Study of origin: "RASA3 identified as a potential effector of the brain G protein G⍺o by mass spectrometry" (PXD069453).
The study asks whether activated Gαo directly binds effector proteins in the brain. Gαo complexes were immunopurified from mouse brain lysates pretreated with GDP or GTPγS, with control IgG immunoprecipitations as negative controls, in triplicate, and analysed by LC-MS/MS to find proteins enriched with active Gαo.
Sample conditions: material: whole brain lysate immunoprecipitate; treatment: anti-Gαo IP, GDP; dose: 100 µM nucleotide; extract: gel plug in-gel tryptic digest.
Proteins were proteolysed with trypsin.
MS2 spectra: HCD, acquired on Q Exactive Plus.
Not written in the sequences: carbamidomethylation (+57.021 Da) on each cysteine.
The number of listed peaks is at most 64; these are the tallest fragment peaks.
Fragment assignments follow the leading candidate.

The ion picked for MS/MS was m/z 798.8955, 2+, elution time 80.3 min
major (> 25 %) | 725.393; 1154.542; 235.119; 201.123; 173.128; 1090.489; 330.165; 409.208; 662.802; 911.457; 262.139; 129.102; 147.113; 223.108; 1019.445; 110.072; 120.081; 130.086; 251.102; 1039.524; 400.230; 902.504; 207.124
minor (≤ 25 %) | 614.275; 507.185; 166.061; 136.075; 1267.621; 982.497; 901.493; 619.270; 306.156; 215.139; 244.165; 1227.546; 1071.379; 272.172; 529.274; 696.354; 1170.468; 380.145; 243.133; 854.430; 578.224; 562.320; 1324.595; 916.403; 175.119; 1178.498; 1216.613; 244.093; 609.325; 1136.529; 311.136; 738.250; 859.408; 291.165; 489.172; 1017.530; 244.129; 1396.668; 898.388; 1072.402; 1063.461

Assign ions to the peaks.
y1 (175.119), y2 (272.172), y4 (400.230), y5 (529.274), y7 (725.393), y8 (854.430), y9 (911.457), y10 (982.497), y11 (1039.524), y12 (1154.542), y13 (1267.621), y14 (1396.668), b2 (201.123), b3 (330.165), y12-H2O (1136.529), a2 (173.128), int. N[Deamidated]GA (244.093)

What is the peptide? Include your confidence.
SLELN[Deamidated]GAGEPVEGAPR
Match confidence: almost certain
Other candidates: none

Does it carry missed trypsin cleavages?
There are none.

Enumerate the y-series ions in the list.
y1, y2, y4, y5, y7, y8, y9, y10, y11, y12, y13 and y14.